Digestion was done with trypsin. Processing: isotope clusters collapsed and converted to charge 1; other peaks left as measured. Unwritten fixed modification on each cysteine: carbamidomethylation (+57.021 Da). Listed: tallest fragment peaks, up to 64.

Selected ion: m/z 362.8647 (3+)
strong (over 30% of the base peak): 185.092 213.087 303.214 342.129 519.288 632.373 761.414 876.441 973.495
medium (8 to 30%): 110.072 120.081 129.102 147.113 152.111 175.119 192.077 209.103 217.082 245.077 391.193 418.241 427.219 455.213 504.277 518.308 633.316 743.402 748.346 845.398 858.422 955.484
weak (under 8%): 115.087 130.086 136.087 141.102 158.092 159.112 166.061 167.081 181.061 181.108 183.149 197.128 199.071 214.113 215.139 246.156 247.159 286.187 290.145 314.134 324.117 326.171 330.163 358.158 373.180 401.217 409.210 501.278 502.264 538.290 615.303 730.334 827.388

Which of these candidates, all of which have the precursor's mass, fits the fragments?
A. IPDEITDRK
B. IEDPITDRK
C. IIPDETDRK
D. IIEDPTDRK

A, that is, IPDEITDRK. The counts of b and y ions that match are 11 for A, 9 for B, 6 for C and 6 for D.

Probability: 99%
Peak identities:
ion	m/z
y7	876.441
y4	519.288
PD internal	213.087
PDE internal	342.129
y6	761.414
y8	973.495
PD-CO internal	185.092
y2	303.214
y5	632.373
y6-H2O	743.402
DE internal	245.077
y3	418.241
TD internal	217.082
y2++	152.111
y1-H2O	129.102
y8-H2O	955.484
b4	455.213
y1	147.113
a4	427.219
IT-H2O internal	197.128
y1-NH3	130.086
y4-H2O	501.278
DEI internal	358.158
y2-NH3	286.187
IT internal	215.139
y4-NH3	502.264
TDR internal	373.180
a2	183.149
PDE-H2O internal	324.117
y3-NH3	401.217
b3	326.171
ITD internal	330.163
TD-H2O internal	199.071